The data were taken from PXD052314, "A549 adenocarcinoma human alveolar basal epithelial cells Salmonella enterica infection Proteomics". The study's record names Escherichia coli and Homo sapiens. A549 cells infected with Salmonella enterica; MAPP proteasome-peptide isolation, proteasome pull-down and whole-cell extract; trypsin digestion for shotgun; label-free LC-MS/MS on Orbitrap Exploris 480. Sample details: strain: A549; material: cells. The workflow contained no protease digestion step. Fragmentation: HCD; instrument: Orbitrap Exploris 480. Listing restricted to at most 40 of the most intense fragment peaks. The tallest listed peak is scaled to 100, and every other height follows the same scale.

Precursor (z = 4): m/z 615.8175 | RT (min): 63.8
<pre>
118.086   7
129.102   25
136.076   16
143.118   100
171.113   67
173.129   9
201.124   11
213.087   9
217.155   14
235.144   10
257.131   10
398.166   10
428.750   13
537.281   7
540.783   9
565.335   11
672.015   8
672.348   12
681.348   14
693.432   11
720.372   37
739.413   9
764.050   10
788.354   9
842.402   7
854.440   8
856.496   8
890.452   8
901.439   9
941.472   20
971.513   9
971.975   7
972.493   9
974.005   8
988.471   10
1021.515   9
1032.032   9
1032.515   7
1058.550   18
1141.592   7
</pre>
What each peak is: 118.086 y1, 136.076 immonium Y, 143.118 a2, 171.113 b2, 173.129 int IS-28, 201.124 int IS, 213.087 int PD, 217.155 y2, 398.166 int PDGQ, 428.750 y7(2+), 565.335 y5, 693.432 y6, 720.372 y19(3+), 764.050 y20(3+), 856.496 y7, 971.513 y8, 974.005 y17(2+), 1032.515 b19-17(2+), 1058.550 y9
Rank 1: AVMPDGQFKDISLSDYKGKYVV
Estimated probability: 0.90
Modified residues: none
Precursor error: +0.1 ppm
Intensity explained: 63%
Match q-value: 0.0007
Protein's organism: Homo sapiens
Stretches of unproven order: A1-V2, P4-D5, G6-L13, G18-Y20